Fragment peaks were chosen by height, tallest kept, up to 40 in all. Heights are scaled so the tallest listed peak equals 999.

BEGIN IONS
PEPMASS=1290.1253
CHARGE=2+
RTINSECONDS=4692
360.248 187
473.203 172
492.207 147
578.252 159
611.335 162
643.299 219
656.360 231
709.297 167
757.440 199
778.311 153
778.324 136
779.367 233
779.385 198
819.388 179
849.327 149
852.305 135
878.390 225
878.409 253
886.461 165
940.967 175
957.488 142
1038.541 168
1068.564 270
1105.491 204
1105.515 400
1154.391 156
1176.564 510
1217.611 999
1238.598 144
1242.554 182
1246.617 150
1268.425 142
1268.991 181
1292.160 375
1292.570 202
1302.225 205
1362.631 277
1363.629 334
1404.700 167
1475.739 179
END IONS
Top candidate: AAGSSGFEAVEVAWPYAETPEALAR (90%)
Monoisotopic mass: 2578.2340 Da
Precursor error: +0.8 ppm
Cleavages seen: 8 of 24
Source protein: Putative hydroxypyruvate isomerase (HYI, Q5T013)
Protein's organism: Homo sapiens
Order not shown by the fragments: A1-F7, E8-A9, V10-V12, P15-Y16, E18-T19, P20-R25
Annotation:
1217.611  y(11)
1176.564  b(13)
1105.515  b(12)
1363.629  b(14) isotope
1362.631  b(14)
656.360  y(6)
886.461  y(8)
578.252  b(7)
957.488  y(9)
778.324  b(9)

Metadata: The sample was prepared from Homo sapiens. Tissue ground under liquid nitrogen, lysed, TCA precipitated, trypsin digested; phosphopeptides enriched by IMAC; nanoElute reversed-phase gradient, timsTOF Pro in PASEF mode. Peptides were generated by digestion with trypsin.